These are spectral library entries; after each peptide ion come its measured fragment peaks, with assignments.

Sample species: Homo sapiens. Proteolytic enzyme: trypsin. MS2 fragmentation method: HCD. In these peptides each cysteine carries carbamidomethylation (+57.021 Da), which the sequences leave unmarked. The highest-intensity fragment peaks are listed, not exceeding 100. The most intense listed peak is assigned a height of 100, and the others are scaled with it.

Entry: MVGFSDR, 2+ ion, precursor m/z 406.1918
101.072   2
102.056   3
104.054   28 immonium M
110.072   14
112.088   4 immonium R-NH3
115.087   2
116.071   2
119.082   5
120.081   12 immonium F
129.103   14 int VG-CO
130.066   28
130.087   6
132.080   2
133.044   4
136.076   8
146.060   2
147.113   13
155.119   2
156.077   2
157.097   2 int VG
158.101   29
159.091   9
169.134   2
170.060   4
171.113   2
173.129   3
174.054   6
175.119   34 y1
177.103   3 int GF-CO
183.149   2
185.166   2
187.087   2
187.144   3
193.098   2
197.129   2
200.140   6
201.123   2
203.121   87 a2
205.097   2 int GF
215.138   4
223.156   6
228.137   2
231.116   11 b2
232.116   2
243.136   2
246.156   4
251.150   10
258.146   4
260.197   2
267.116   20
269.116   2
272.172   2
273.118   3 y2-NH3
276.155   4
286.151   2
288.139   2 b3
288.204   2
290.148   2 y2
300.638   2
302.027   2
303.178   5
304.158   2
313.159   3
313.694   4
340.133   2
345.664   3
360.151   5 y3-NH3
362.180   4
369.200   3
377.178   6 y3
380.193   2
388.198   2
389.243   4
401.741   2
402.246   9
414.719   2
423.259   2
449.215   2
467.226   2
470.274   2
501.246   3
502.324   2
509.756   5
522.268   2
524.247   6 y4
533.279   2
546.232   2
553.273   15
562.278   7
563.273   3
564.240   4 y5-NH3
581.268   100 y5
600.244   3
680.336   23 y6
690.323   2
697.305   2
698.332   2
705.420   2
713.325   2
811.404   2
ID confidence: 99%

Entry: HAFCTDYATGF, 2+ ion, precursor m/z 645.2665
101.072   5
102.056   3
110.072   87 immonium H
120.081   16 immonium F
129.067   2
129.103   18
130.087   13
133.044   3 immonium C(cam)
136.076   26 immonium Y
136.087   3
138.066   5
147.113   21
155.082   3
158.093   4
159.076   7
164.083   3
166.087   18 y1
171.077   6
173.129   3
175.119   11
177.101   5
181.109   33 a2
197.128   3
199.181   10
201.124   6
209.104   100 b2
213.159   3
216.135   5
218.058   3
223.108   17 y2
227.176   15
234.145   22
239.106   13
242.149   2
260.197   3
276.065   5
288.203   3
298.212   4
302.023   5
304.177   25
322.188   25
322.653   6
324.153   6 y3
326.245   4
345.189   3
346.118   15
347.104   3
347.229   11
356.173   3 b3
394.124   6
407.274   4
421.152   3
435.273   15
459.202   4
460.187   3
461.142   4
462.257   10
506.759   3
507.208   3
531.257   3
532.182   5
548.358   9
577.292   5
617.379   4
620.288   5
635.848   15
637.327   3
732.278   16 b6
734.383   6
740.346   9
741.348   13
774.393   3
776.387   3
804.385   4
827.477   8
836.412   5
853.433   11
854.434   21
855.425   3
864.407   8
887.441   4
895.338   10 b7
924.463   2
927.456   4
941.465   6
942.480   14
963.469   5
966.367   7 b8
966.541   5
967.530   16
968.519   6
1055.563   3
1062.544   6
1064.485   3
1067.424   3 b9
1079.579   7
1080.605   44
1142.593   3
1150.622   4
1151.645   24
ID confidence: 99%